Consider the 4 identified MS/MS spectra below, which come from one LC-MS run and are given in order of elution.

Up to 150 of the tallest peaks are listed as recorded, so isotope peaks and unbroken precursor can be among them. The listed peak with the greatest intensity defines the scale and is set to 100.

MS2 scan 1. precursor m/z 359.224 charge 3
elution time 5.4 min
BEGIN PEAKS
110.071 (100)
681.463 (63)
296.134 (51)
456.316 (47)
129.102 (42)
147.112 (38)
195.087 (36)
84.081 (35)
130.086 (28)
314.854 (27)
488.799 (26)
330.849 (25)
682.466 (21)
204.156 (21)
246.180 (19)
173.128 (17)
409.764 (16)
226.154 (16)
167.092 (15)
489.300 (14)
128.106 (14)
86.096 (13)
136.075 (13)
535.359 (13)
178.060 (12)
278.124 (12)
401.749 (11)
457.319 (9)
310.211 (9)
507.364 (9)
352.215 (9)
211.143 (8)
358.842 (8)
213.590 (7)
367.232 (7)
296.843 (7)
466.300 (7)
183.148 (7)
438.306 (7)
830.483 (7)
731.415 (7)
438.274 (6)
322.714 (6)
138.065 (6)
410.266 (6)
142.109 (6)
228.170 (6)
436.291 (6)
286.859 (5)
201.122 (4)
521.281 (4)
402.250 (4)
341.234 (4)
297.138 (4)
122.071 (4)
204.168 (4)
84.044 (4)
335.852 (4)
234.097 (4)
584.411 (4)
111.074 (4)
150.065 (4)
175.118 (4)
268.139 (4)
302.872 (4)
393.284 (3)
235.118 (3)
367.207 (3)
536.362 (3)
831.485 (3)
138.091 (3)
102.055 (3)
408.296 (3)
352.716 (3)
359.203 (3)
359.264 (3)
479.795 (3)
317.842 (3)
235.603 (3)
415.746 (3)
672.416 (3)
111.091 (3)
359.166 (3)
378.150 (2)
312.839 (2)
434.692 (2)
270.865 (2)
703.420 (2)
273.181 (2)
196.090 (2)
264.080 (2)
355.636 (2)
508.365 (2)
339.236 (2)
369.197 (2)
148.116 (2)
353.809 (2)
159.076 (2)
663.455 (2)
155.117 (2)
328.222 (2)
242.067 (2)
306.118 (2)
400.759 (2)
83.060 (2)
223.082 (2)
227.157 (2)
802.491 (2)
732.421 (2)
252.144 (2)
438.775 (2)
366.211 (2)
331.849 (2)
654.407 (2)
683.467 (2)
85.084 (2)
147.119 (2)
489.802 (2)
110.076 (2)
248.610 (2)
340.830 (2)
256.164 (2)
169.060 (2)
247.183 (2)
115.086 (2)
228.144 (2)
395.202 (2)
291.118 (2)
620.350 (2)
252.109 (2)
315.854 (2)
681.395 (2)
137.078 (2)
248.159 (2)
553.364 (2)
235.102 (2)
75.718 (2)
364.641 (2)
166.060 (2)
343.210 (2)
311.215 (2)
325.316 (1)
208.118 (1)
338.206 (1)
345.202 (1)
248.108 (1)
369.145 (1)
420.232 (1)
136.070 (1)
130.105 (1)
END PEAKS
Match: VTGHPKPIVK (almost certain, 99%)
Theoretical neutral mass: 1074.6550 Da | Bonds covered: 8 of 9
Peaks accounted for: y1+ = 147.112, y2+ = 246.180, y4+ = 456.316, y5+ = 584.411, y6+ = 681.463, y6++ = 341.234, y7++ = 409.764, y8++ = 438.274, y9++ = 488.799, b2+ = 201.122, b4+ = 395.202, b6+ = 620.350, b8+ = 830.483, b8++ = 415.746, y1-H2O+ = 129.102, y1-NH3+ = 130.086, y2-H2O+ = 228.170, y4-H2O+ = 438.306, y9-H2O++ = 479.795, a2+ = 173.128, a4+ = 367.207, a8+ = 802.491, int. TG = 159.076, int. GH-CO = 167.092, int. PI-CO = 183.148, int. GH = 195.087, int. PI = 211.143, int. PK = 226.154, int. HP = 235.118, int. TGH-H2O = 278.124, int. TGH = 296.134, int. PIV = 310.211, int. KPI = 339.236, int. GHPK = 420.232, int. PKPI = 436.291, int. PKPIV = 535.359, K-NH3 immonium = 84.081, L/I immonium = 86.096, H immonium = 110.071, K-NH3 immonium isotope = 85.084, H immonium isotope = 111.074, y1-H2O+ isotope = 130.105, y1+ isotope = 148.116, int. GH isotope = 196.090, int. PK isotope = 227.157, y2+ isotope = 247.183, int. TGH isotope = 297.138, int. PIV isotope = 311.215, y7++ isotope = 410.266, y8++ isotope = 438.775, y4+ isotope = 457.319, y9++ isotope = 489.300, y9++ 2nd isotope = 489.802, int. PKPIV isotope = 536.362, y6+ isotope = 682.466, y6+ 2nd isotope = 683.467, b8+ isotope = 831.485

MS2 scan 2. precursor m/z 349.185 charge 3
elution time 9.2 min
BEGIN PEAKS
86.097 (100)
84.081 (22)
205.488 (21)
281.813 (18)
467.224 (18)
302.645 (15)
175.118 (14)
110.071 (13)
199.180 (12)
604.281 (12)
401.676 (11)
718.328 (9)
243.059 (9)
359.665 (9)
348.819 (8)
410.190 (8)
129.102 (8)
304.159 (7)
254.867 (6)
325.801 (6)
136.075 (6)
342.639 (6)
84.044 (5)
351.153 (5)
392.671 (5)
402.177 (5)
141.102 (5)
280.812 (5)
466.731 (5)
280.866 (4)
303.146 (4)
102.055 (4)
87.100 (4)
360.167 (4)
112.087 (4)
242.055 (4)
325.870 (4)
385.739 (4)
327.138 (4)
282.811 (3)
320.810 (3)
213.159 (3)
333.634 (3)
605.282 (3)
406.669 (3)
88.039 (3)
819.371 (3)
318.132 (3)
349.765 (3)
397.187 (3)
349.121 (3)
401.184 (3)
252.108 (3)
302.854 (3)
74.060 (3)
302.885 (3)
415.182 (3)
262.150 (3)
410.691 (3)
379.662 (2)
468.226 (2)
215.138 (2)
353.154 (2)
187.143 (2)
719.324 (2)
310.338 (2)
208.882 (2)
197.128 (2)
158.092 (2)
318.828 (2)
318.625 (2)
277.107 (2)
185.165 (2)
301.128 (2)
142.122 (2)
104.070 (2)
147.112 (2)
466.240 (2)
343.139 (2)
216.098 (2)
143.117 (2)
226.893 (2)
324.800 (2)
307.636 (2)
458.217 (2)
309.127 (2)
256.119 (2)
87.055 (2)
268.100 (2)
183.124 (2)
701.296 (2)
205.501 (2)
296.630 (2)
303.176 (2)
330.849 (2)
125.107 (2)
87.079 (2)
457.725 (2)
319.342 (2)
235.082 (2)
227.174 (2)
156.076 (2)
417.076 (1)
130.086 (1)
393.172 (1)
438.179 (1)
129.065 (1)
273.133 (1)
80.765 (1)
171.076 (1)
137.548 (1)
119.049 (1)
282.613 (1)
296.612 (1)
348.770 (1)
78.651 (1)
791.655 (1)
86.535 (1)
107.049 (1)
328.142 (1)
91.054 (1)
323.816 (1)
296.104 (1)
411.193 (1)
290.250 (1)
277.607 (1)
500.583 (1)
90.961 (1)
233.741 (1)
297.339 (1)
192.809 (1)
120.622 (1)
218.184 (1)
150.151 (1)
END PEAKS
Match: LLTNHYER (almost certain, 99%)
Theoretical neutral mass: 1044.5352 Da | Bonds covered: 7 of 7
Peaks accounted for: y1+ = 175.118, y2+ = 304.159, y3+ = 467.224, y4+ = 604.281, y4++ = 302.645, y5+ = 718.328, y5++ = 359.665, y6+ = 819.371, y6++ = 410.190, y7++ = 466.731, b2+ = 227.174, y1-NH3+ = 158.092, y5-NH3+ = 701.296, y5-NH3++ = 351.153, y6-H2O++ = 401.184, y6-NH3++ = 401.676, y7-H2O++ = 457.725, y7-NH3++ = 458.217, a2+ = 199.180, int. LT-CO = 187.143, int. LT-H2O = 197.128, int. LT = 215.138, int. TN = 216.098, int. NH = 252.108, int. HY-CO = 273.133, int. HY = 301.128, int. TNH = 353.154, int. LTNH = 466.240, T immonium = 74.060, E-H2O immonium = 84.044, L/I immonium = 86.097, N immonium = 87.055, E immonium = 102.055, H immonium = 110.071, R-NH3 immonium = 112.087, Y immonium = 136.075, y4++ isotope = 303.146, y5++ isotope = 360.167, y6-NH3++ isotope = 402.177, y6++ isotope = 410.691, y6++ 2nd isotope = 411.193, y3+ isotope = 468.226, y4+ isotope = 605.282

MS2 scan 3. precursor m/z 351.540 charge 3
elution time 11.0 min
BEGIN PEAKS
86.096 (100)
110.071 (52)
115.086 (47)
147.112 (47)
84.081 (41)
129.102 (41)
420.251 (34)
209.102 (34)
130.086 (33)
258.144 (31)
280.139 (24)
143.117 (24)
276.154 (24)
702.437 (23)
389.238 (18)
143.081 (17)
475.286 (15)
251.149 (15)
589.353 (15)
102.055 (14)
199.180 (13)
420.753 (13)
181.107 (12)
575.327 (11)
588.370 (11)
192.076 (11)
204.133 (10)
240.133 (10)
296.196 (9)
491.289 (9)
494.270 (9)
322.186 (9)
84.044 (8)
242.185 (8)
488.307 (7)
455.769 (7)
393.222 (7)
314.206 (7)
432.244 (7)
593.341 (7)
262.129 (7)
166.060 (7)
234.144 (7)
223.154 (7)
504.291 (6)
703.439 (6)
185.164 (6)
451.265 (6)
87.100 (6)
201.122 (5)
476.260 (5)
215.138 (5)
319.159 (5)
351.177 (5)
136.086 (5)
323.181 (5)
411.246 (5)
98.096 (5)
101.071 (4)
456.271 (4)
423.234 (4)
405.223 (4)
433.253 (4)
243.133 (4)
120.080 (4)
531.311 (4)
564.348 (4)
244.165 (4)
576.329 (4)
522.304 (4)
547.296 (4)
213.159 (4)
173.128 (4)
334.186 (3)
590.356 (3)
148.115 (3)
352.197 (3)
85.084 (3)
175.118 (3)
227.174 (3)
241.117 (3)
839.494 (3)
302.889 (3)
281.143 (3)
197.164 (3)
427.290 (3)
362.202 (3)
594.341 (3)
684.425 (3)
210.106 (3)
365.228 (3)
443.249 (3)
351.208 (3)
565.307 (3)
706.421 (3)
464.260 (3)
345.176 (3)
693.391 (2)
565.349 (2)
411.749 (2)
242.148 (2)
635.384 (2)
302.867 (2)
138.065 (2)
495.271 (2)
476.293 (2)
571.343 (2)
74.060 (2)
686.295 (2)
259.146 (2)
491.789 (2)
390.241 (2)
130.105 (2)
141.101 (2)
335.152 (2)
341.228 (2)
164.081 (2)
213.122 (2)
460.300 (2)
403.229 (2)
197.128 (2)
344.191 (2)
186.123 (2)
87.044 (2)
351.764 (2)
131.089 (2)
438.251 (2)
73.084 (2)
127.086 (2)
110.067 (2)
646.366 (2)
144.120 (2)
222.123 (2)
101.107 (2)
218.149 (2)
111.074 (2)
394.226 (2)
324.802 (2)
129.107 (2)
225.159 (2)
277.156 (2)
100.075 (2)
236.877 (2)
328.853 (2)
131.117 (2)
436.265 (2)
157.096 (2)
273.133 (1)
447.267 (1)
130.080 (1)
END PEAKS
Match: AAAHLTVIEK (almost certain, 99%)
Theoretical neutral mass: 1051.6026 Da | Bonds covered: 9 of 9
Peaks accounted for: y1+ = 147.112, y1++ = 74.060, y2+ = 276.154, y3+ = 389.238, y4+ = 488.307, y5+ = 589.353, y6+ = 702.437, y7+ = 839.494, y7++ = 420.251, y8++ = 455.769, y9++ = 491.289, b2+ = 143.081, b5+ = 464.260, b6+ = 565.307, y1-H2O+ = 129.102, y1-NH3+ = 130.086, y2-H2O+ = 258.144, y5-H2O+ = 571.343, y6-H2O+ = 684.425, y7-H2O++ = 411.246, b6-H2O+ = 547.296, b7-H2O+ = 646.366, a2+ = 115.086, a3+ = 186.123, a5+ = 436.265, int. TV-CO = 173.128, int. AH-CO = 181.107, int. VI-CO = 185.164, int. LT-H2O = 197.128, int. TV = 201.122, int. AH = 209.102, int. VI = 213.159, int. LT = 215.138, int. HL-CO = 223.154, int. IE = 243.133, int. HL = 251.149, int. AAH = 280.139, int. LTV-H2O = 296.196, int. LTV = 314.206, int. AHL = 322.186, int. HLT-H2O = 334.186, int. HLT = 352.197, int. AAHL = 393.222, int. AHLT = 423.234, int. LTVI = 427.290, int. TVIE = 443.249, int. HLTV = 451.265, E-H2O immonium = 84.044, K-NH3 immonium = 84.081, L/I immonium = 86.096, K immonium = 101.107, E immonium = 102.055, H immonium = 110.071, K-NH3 immonium isotope = 85.084, L/I immonium isotope = 87.100, H immonium isotope = 111.074, y1-NH3+ isotope = 131.089, y1+ isotope = 148.115, int. AH isotope = 210.106, y2-H2O+ isotope = 259.146, y2+ isotope = 277.156, int. AAH isotope = 281.143, y3+ isotope = 390.241, int. AAHL isotope = 394.226, y7-H2O++ isotope = 411.749, y7++ isotope = 420.753, y8++ isotope = 456.271, y9++ isotope = 491.789, y5+ isotope = 590.356, y6+ isotope = 703.439

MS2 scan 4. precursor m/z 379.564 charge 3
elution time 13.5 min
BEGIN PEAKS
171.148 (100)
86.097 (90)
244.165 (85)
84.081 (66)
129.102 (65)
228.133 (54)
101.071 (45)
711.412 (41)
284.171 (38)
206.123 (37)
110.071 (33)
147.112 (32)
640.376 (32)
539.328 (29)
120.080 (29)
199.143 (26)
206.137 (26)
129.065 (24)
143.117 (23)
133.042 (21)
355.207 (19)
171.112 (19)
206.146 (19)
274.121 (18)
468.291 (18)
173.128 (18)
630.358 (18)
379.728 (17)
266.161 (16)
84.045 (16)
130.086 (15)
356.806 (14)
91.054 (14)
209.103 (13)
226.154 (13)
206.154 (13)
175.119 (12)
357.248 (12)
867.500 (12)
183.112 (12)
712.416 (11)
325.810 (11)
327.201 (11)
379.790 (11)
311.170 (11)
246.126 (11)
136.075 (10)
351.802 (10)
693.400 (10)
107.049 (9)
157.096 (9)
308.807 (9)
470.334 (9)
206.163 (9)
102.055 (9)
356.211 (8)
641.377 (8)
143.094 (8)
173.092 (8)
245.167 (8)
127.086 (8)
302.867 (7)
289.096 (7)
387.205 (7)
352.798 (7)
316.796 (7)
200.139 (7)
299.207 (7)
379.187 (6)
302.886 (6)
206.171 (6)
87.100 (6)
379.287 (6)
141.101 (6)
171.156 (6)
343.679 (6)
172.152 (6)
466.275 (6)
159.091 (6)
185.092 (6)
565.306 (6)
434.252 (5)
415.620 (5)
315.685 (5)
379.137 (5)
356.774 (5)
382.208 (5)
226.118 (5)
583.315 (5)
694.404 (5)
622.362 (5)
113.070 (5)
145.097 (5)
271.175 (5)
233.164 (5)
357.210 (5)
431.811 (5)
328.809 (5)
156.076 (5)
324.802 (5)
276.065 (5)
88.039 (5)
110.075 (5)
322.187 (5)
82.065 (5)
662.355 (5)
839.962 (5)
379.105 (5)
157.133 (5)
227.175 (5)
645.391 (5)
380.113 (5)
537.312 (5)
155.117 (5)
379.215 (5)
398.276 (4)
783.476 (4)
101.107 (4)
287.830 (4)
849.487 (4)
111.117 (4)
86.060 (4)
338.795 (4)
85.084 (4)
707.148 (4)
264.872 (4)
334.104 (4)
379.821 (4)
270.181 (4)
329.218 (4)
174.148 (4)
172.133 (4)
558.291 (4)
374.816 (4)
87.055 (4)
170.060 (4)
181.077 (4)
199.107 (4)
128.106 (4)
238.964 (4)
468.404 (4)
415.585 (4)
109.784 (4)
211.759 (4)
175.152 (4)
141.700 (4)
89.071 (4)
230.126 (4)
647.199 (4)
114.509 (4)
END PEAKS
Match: VVAGVATALAHK (almost certain, 99%)
Theoretical neutral mass: 1135.6713 Da | Bonds covered: 10 of 11
Peaks accounted for: y1+ = 147.112, y2+ = 284.171, y3+ = 355.207, y4+ = 468.291, y5+ = 539.328, y6+ = 640.376, y7+ = 711.412, y9+ = 867.500, y9++ = 434.252, b2+ = 199.143, b3+ = 270.181, b4+ = 327.201, y1-H2O+ = 129.102, y1-NH3+ = 130.086, y2-H2O+ = 266.161, y6-H2O+ = 622.362, y7-H2O+ = 693.400, y9-H2O+ = 849.487, a2+ = 171.148, a4+ = 299.207, int. VAG = 228.133, int. LAH = 322.187, int. ATAL = 357.210, K-NH3 immonium = 84.081, L/I immonium = 86.097, K immonium = 101.107, H immonium = 110.071, K-NH3 immonium isotope = 85.084, L/I immonium isotope = 87.100, a2+ isotope = 172.152, y3+ isotope = 356.211, y6+ isotope = 641.377, y7-H2O+ isotope = 694.404, y7+ isotope = 712.416
Further peaks fit a co-eluting peptide: GAC[+57.0215]LLPK, charge 2, m/z 379.71; its peaks: b2+ = 129.065, y2+ = 244.165, b3+ = 289.096, y3+ = 357.248, y4+ = 470.334, y5+ = 630.358

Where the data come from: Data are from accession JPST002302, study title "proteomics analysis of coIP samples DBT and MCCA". Biological source: Mus musculus. Heart lysates in RIPA buffer immunoprecipitated with anti-DBT, anti-MCCA or IgG on protein G beads; tryptic peptides analysed label-free by nanoLC C18 on Q Exactive HF, positive ESI, data-dependent acquisition. Experimental condition: genotype: wild type; treatment: anti-DBT antibody pull-down. Proteins were digested with trypsin. Fragmented using HCD.